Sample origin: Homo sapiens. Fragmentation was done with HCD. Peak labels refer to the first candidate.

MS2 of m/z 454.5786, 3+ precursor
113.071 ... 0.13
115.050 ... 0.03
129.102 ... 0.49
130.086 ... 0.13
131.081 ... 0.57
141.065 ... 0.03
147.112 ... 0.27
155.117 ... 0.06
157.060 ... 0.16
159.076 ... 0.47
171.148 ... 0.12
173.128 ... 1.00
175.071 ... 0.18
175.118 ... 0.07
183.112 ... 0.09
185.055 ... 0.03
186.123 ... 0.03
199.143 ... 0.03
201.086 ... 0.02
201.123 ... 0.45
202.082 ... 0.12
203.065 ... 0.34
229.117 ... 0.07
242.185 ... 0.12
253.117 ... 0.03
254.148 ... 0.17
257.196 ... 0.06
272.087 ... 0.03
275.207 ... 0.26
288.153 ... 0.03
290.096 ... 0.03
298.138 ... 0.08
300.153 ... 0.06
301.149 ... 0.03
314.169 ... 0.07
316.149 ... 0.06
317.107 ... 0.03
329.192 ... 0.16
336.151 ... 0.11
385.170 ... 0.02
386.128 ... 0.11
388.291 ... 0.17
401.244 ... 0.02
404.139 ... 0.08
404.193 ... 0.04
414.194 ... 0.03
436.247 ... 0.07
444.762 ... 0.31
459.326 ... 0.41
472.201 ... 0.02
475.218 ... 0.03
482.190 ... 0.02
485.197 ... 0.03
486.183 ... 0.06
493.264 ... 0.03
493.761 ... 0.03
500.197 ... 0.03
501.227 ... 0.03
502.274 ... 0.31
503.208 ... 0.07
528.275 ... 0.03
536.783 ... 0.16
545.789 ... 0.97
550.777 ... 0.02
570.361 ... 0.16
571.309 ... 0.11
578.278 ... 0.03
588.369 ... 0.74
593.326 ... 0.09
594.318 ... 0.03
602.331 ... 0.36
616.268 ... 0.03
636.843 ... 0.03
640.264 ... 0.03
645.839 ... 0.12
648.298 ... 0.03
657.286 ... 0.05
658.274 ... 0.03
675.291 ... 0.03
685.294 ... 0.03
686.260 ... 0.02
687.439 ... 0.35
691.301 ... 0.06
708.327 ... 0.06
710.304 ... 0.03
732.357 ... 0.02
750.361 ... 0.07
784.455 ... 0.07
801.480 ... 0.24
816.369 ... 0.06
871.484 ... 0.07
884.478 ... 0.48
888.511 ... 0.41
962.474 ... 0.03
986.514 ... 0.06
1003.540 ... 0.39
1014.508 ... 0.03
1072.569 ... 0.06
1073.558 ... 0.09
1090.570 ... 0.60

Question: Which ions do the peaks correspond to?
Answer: y1 +K 147.112; y2 +K 275.207; y3 +L 388.291; y4 +A 459.326; y5 +E 588.369; y6 +V 687.439; y7 +N 801.480; y7^2 401.244; y8 +S 888.511; y8^2 444.762; y9 +D 1003.540; y9^2 502.274; y10 +S 1090.570; y10^2 545.789; y11^2 +L 602.331; b2 +AS 159.076; b7 675.291; y1-H2O 129.102; y1-NH3 130.086; y2-H2O 257.196; y5-H2O 570.361; y7-NH3 784.455; y8-NH3 871.484; y8-NH3^2 436.247; y9-NH3 986.514; y9-H2O^2 493.264; y9-NH3^2 493.761; y10-H2O 1072.569; y10-H2O^2 536.783; y11-H2O^2 593.326; y12-H2O^2 636.843; b2-H2O 141.065; b3-H2O 254.148; b7-H2O 657.286; a2 131.081; int. SL-CO 173.128; int. SD-CO 175.071; int. SL-H2O 183.112; int. SD-H2O 185.055; int. EA 201.086; int. SL 201.123; int. SN 202.082; int. SD 203.065; int. VE 229.117; int. LK 242.185; int. SDS-H2O 272.087; int. SLS 288.153; int. SDS 290.096; int. LSD-H2O 298.138; int. VEA 300.153; int. SNV 301.149; int. EAL 314.169; int. LSD 316.149; int. DSN 317.107; int. SDSN 404.139; int. NVEA 414.194

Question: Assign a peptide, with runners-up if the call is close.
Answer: ASLSDSNVEALKK
ID confidence: almost certain